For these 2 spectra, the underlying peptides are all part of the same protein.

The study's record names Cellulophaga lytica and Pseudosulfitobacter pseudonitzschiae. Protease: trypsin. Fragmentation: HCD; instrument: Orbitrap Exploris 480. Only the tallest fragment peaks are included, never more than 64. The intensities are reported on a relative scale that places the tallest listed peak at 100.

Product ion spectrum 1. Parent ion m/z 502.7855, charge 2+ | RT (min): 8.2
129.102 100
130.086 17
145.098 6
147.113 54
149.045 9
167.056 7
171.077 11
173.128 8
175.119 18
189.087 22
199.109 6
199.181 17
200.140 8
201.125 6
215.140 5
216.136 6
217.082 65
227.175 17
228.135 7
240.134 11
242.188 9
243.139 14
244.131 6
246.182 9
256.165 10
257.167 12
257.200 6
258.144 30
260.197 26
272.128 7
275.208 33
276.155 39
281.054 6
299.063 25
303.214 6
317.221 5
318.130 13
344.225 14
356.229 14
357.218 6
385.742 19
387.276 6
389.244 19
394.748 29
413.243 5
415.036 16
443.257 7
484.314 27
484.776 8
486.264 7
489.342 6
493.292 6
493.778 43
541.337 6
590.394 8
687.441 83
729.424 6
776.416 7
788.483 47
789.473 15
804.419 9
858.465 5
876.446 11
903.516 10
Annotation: 147.113 = y1, 275.208 = y2, 489.342 = y4, 590.394 = y5, 687.441 = y6, 344.225 = y6 2+, 788.483 = y7, 394.748 = y7 2+, 903.516 = y8, 217.082 = b2, 318.130 = b3, 858.465 = b8, 129.102 = y1-H2O, 130.086 = y1-NH3, 257.200 = y2-H2O, 385.742 = y7-H2O 2+, 443.257 = y8-H2O 2+, 189.087 = a2, 493.778 = prec-H2O 2+, 199.109 = TP internal, 215.140 = TL internal, 242.188 = LK internal, 413.243 = PTTL internal, 541.337 = PTTLK internal
Candidate sequences:
* TDTPTTLKK (confidence 99%)

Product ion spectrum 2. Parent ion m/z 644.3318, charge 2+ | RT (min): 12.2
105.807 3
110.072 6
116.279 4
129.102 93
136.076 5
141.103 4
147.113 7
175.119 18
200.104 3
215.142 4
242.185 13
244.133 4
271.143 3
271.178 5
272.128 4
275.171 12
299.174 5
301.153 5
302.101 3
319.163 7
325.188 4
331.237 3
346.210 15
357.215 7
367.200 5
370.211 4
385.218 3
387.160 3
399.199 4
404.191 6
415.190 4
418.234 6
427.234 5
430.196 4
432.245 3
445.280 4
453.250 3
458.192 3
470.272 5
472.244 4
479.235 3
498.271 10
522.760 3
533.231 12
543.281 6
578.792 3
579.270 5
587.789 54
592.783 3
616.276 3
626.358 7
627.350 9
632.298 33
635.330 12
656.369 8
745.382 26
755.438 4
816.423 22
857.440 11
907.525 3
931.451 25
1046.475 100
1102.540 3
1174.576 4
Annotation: 175.119 = y1, 404.191 = y3, 533.231 = y4, 632.298 = y5, 745.382 = y6, 816.423 = y7, 931.451 = y8, 1046.475 = y9, 1174.576 = y10, 587.789 = y10 2+, 242.185 = b2, 357.215 = b3, 472.244 = b4, 543.281 = b5, 656.369 = b6, 755.438 = b7, 387.160 = y3-NH3, 578.792 = y10-H2O 2+, 579.270 = y10-NH3 2+, 635.330 = prec-H2O 2+, 302.101 = DDA internal, 430.196 = KDDA internal, 458.192 = VEND internal
Candidate sequences:
* IKDDAIVENDR (confidence 99%)

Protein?
Electron transport protein SCO1/SenC (Celly_1887, F0RCL3, Cellulophaga lytica).

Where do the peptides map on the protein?
IKDDAIVENDR (30-40), TDTPTTLKK (129-137).

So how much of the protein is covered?
The covered part amounts to 20 of 242 residues (8%).